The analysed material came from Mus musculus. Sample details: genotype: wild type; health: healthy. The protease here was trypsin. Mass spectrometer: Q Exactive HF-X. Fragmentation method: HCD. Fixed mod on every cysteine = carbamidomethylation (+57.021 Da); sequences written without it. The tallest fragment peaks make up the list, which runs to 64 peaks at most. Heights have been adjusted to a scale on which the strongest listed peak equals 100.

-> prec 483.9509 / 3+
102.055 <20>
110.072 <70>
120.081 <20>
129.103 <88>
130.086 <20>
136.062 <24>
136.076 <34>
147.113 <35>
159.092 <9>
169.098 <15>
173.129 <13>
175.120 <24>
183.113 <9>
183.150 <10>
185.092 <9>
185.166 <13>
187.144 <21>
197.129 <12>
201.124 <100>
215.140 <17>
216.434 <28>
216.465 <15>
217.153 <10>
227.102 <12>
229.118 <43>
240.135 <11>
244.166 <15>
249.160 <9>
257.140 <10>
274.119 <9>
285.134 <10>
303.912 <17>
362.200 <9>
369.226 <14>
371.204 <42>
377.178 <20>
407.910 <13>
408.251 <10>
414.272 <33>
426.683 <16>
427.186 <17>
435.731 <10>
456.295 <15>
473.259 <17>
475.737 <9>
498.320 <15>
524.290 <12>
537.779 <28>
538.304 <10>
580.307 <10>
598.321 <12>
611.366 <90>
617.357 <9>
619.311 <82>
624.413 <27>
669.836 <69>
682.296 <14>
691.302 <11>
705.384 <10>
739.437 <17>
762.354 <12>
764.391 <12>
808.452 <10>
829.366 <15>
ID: VEPEKKDPLPAVK
Confidence: very high
Elemental formula: C66H112N16O20
Monoisotopic mass: 1448.8239 Da
Share of listed intensity explained: 36%
Bond coverage: 6 of 12
Protein match: Ensconsin (Map7, O88735)
Protein positions: 379-391
Species: Mus musculus
Order not fixed by the main ion series: V1-E2, P3-E4, P8-L9, P10-V12
Ion assignments: 201.124: a2 | 611.366: y11++ | 129.103: y1-H2O | 229.118: b2 | 147.113: y1 | 414.272: y4 | 624.413: y6 | 102.055: imm. E | 130.086: y1-NH3 | 739.437: y7 | 498.320: y9++ | 407.910: y11+++ | 598.321: internal-PEKKD